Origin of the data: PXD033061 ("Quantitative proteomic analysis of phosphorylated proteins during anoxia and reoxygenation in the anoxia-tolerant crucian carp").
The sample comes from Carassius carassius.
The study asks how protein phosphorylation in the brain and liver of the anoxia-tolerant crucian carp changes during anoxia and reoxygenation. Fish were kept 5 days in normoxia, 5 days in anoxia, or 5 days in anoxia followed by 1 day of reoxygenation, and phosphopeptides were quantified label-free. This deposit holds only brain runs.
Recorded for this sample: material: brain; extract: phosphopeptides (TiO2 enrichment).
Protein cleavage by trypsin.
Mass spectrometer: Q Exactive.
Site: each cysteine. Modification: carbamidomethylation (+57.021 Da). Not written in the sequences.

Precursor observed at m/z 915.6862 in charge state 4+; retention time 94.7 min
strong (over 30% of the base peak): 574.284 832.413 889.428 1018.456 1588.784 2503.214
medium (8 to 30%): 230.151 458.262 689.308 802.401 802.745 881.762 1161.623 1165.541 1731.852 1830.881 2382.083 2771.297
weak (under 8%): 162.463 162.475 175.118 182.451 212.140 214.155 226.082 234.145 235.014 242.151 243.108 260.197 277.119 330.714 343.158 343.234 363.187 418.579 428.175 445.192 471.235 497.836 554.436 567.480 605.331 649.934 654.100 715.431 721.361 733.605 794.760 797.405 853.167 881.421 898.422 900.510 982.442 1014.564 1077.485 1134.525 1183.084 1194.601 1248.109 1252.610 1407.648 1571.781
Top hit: TKLDFSCVGGTDNIKHHNEVELFESIDPNESK - fairly high
Calculated monoisotopic mass: 3658.7210 Da; Error: -1.4 ppm; Matched intensity: 51%; Bond coverage: 15 of 31; Order taken from the database: T1-K2, S6-E19, P28-N29, S31-K32
Explained peaks: 574.284 [y5+], 1018.456 [y9+], 832.413 [b22+++], 889.428 [y8+], 2771.297 [b24+], 689.308 [y6+], 1165.541 [y10+], 802.401 [y7+], 230.151 [b2+], 881.762 [b23+++ 13C], 2382.083 [b21+], 458.262 [b4+], 1077.485 [b19++], 1248.109 [b22++], 881.421 [b23+++], 343.234 [b3+], 1407.648 [y12+], 428.175 [internal-PNES], 605.331 [b5+], 363.187 [y3+], 234.145 [y2+], 212.140 [b2-H2O+], 445.192 [internal-ESID], 277.119 [internal-FE]